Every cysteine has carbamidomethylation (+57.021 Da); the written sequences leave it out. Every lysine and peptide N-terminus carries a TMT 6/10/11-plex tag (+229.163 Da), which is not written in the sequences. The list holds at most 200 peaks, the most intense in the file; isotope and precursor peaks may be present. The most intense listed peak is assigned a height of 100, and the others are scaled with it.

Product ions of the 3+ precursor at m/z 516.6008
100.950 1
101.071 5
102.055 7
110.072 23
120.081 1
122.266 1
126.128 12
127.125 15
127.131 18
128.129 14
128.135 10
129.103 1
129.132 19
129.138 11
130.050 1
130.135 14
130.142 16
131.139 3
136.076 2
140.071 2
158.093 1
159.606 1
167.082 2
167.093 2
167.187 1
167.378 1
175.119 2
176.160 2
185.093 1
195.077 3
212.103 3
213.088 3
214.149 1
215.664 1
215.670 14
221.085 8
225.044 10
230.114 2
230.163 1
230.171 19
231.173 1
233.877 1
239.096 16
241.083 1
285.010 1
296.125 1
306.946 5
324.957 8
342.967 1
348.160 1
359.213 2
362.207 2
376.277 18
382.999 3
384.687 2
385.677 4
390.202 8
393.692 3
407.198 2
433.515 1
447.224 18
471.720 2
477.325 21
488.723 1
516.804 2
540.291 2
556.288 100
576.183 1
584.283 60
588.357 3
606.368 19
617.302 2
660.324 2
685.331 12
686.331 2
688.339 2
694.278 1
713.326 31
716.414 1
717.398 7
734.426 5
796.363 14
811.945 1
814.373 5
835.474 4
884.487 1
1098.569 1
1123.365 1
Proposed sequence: CGHETQETK
Conf.: firm
Mods: only the fixed ones
Theoretical neutral mass: 1546.7815 Da
Bonds covered: 8 of 8
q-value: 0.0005
From protein: Zinc finger protein 330 (ZNF330, Q9Y3S2)
Protein positions: 216-224
Protein's organism: Homo sapiens
Neutral mass: 1546.781 Da
Order not shown by the fragments: none
Ion assignments:
mz,ion
556.288,a3
584.283,b3
713.326,b4
110.072,immonium H
477.325,y2
230.171,tag ion
606.368,y3
129.132,reporter ion
376.277,y1
127.131,reporter ion
447.224,b2
130.142,reporter ion
127.125,reporter ion
796.363,b5-H2O
130.135,reporter ion
128.129,reporter ion
685.331,a4
126.128,reporter ion
129.138,reporter ion
128.135,reporter ion
390.202,b1
102.055,immonium E
717.398,y4-NH3
814.373,b5
734.426,y4
101.071,immonium Q
835.474,y5
588.357,y3-H2O
212.103,TQ-H2O internal
131.139,reporter ion
471.720,b6++
230.114,TQ internal
362.207,a1
686.331,a4 iso1
348.160,b4-H2O++
231.173,tag ion iso1
230.163,y2-H2O++
716.414,y4-H2O

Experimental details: Organism of origin: Homo sapiens. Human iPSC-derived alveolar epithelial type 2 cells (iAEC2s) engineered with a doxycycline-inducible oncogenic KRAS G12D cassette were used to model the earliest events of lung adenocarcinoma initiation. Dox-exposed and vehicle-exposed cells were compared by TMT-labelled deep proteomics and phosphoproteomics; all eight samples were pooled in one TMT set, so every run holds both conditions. Experimental condition: strain: iPSC line with NKX2-1 GFP and SFTPC tdTomato reporters; material: iPSC-derived alveolar epithelial type 2 cells; genotype: doxycycline-inducible KRAS G12D in AAVS1; extract: whole proteome; tmt mix: doxycycline vs vehicle. Enzyme: trypsin. For these measurements the instrument was Q Exactive HF-X. Note that fragments of known charge are reported as if singly charged.